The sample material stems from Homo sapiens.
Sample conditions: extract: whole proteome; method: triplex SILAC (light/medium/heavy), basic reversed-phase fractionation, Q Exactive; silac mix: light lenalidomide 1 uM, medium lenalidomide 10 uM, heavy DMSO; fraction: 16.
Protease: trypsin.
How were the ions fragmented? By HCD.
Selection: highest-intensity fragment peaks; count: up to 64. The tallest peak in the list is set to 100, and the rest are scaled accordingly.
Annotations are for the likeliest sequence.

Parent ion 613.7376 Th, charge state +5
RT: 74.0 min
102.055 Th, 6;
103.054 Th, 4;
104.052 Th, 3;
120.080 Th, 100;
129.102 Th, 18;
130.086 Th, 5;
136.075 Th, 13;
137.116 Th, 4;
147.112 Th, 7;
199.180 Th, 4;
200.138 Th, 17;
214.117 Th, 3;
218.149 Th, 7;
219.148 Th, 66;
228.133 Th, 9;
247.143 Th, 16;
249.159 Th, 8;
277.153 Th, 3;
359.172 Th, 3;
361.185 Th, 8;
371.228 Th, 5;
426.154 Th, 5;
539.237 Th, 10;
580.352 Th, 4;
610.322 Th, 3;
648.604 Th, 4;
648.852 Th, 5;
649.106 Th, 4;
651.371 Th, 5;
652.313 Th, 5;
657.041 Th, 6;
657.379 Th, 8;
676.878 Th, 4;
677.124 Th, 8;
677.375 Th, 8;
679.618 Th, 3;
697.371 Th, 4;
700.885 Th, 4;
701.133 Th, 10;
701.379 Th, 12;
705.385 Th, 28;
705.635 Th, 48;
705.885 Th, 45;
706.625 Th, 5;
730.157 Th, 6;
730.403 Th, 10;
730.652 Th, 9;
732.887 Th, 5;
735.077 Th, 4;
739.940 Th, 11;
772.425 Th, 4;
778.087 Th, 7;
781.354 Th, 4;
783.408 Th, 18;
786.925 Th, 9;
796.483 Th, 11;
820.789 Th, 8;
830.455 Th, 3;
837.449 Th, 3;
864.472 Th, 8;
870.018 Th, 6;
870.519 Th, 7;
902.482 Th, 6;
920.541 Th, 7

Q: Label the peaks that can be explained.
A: 102.055 imm(E), 104.052 imm(M), 120.080 imm(F), 129.102 y1-H2O, 130.086 y1-NH3, 147.112 y1, 200.138 y2-H2O, 214.117 VN internal, 218.149 y2, 219.148 a2, 228.133 NL internal, 247.143 b2, 359.172 NLM internal, 361.185 b3, 371.228 y7(2+), 580.352 y15(3+), 657.041 y17(3+), 657.379 y17(3+) M+1, 735.077 y19(3+), 739.940 y13(2+), 778.087 y20(3+), 796.483 y14(2+), 820.789 y21(3+), 864.472 y22(3+), 870.018 y15(2+), 870.519 y15(2+) M+1, 920.541 y16(2+)

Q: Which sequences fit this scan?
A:
- FVNLMKESFETFINKRPNKPAELIAK - 0.99

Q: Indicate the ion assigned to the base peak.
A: m/z 120.080 is imm(F): the immonium ion of phenylalanine.

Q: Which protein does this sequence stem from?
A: Cullin-4A (CUL4A, Q13619), residues 386 to 411.

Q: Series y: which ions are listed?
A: y1, y2, y7, y13, y14, y15, y16, y17, y19, y20, y21 and y22.

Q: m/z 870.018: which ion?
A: At m/z 870.018 the ion is y15(2+), which denotes the last 15 residues (FINKRPNKPAELIAK), charge 2+.